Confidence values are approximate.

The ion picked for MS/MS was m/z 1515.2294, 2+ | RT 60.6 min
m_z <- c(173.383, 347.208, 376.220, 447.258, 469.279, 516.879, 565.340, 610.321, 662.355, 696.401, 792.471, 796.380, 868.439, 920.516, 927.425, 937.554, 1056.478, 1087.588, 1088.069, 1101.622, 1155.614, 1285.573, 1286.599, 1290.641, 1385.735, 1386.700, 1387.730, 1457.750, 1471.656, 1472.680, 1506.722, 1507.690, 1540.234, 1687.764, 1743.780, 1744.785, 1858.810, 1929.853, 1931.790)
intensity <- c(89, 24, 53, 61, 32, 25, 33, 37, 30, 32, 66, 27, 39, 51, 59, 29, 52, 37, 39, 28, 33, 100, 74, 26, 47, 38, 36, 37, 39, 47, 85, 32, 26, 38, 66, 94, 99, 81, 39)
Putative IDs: {"GLALNLNLQYAN(deam)GNTSVTQEMDAYASAAK": "80%", "GLALNLNLQYANGN(deam)TSVTQEMDAYASAAK": "15%"}
Precursor neutral mass: 3028.444 Da
Fragment matches (first sequence): 1285.573 -> y12, 1858.810 -> y18, 1744.785 -> y17 M+1, 1506.722 -> precursor-NH3 2+, 1929.853 -> y19, 1743.780 -> y17, 792.471 -> b8-NH3, 447.258 -> y5, 927.425 -> y9, 376.220 -> y4, 1056.478 -> y10, 920.516 -> b9-NH3, 1471.656 -> y14, 1457.750 -> b14, 610.321 -> y6, 565.340 -> b6-NH3, 469.279 -> b5, 696.401 -> b7, 937.554 -> b9, 796.380 -> y8

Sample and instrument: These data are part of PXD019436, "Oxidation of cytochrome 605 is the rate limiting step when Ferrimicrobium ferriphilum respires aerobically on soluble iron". The sample under study is from Ferrimicrobium acidiphilum DSM 19497. Sample details: strain: DSM 19497; material: cells. Digestion: trypsin. Peptides were fragmented with HCD and the spectra were recorded on Orbitrap Fusion.